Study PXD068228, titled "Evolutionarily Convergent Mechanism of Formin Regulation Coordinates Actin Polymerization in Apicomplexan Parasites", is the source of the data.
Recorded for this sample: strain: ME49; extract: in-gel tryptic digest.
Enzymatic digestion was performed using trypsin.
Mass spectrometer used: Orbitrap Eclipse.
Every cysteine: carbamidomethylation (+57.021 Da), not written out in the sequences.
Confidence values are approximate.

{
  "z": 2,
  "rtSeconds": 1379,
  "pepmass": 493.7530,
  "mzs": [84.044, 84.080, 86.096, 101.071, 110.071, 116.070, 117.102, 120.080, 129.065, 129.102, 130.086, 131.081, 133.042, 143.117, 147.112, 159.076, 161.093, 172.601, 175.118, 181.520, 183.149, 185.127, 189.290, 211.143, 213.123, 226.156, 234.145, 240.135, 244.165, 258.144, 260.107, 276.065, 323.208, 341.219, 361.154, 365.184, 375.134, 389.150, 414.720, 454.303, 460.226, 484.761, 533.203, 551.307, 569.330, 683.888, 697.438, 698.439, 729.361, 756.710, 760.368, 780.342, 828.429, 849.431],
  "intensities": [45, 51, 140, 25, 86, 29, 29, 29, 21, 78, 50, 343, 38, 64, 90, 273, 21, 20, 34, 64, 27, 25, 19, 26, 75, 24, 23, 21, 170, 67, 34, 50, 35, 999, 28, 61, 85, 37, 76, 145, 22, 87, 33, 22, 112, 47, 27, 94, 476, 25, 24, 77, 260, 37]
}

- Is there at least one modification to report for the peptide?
  None.

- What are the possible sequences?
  {"SAVCDIPPK": 0.99}

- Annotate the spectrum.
  immonium K-NH3 = 84.080, immonium L/I = 86.096, y1-H2O+ = 129.102, y1-NH3+ = 130.086, a2+ = 131.081, immonium C(cam) = 133.042, y1+ = 147.112, b2+ = 159.076, int(IP-CO) = 183.149, int(IP) = 211.143, y2-H2O+ = 226.156, b3-H2O+ = 240.135, y2+ = 244.165, b3+ = 258.144, int(VC) = 260.107, int(CD) = 276.065, y3-H2O+ = 323.208, y3+ = 341.219, y6++ = 365.184, int(VCD) = 375.134, int(CDI) = 389.150, y7++ = 414.720, y4+ = 454.303, b5+ = 533.203, y5+ = 569.330, y6+ = 729.361, y7+ = 828.429

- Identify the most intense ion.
  m/z 341.219 represents y3+, namely the last 3 residues (PPK), charge 1+.

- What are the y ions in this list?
  y1, y2, y3, y4, y5, y6 and y7.